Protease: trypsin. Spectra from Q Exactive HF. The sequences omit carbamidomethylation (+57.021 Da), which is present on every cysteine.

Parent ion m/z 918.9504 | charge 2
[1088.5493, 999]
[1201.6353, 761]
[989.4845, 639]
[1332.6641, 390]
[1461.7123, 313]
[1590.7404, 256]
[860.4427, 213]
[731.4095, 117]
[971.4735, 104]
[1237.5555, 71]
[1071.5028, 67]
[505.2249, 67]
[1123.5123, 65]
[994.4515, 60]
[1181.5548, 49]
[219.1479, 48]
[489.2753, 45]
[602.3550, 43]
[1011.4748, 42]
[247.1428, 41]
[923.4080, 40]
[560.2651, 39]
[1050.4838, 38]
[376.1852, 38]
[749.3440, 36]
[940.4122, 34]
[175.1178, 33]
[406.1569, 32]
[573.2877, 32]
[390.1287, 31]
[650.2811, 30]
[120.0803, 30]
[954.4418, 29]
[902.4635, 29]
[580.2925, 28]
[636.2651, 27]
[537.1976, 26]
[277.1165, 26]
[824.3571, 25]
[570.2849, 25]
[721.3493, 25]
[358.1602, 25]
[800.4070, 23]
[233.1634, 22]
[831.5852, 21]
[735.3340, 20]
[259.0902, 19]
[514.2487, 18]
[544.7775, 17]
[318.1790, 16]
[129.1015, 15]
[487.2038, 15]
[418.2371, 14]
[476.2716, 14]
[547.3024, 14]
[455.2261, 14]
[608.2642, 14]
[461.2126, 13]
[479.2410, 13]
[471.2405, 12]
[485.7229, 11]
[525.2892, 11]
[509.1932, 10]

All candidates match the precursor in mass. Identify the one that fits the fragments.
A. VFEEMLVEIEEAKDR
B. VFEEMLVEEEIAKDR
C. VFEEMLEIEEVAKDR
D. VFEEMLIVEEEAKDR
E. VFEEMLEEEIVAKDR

VFEEMLVEEEIAKDR (B).

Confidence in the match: 99%
What each peak is: y1 at 175.12 | y3 at 418.24 | y4 at 489.28 | y5 at 602.36 | y6 at 731.41 | y7 at 860.44 | y8 at 989.48 | y9 at 1088.55 | y9^2 at 544.78 | y10 at 1201.64 | y11 at 1332.66 | y12 at 1461.71 | y13 at 1590.74 | b2 at 247.14 | b3 at 376.19 | b4 at 505.22 | b5 at 636.27 | b6 at 749.34 | y8-H2O at 971.47 | a2 at 219.15 | a6 at 721.35 | int(EE) at 259.09 | int(FE) at 277.12 | int(VEE) at 358.16 | int(EEM) at 390.13 | int(FEE) at 406.16 | int(LVEE) at 471.24 | int(FEEM) at 537.20 | imm F at 120.08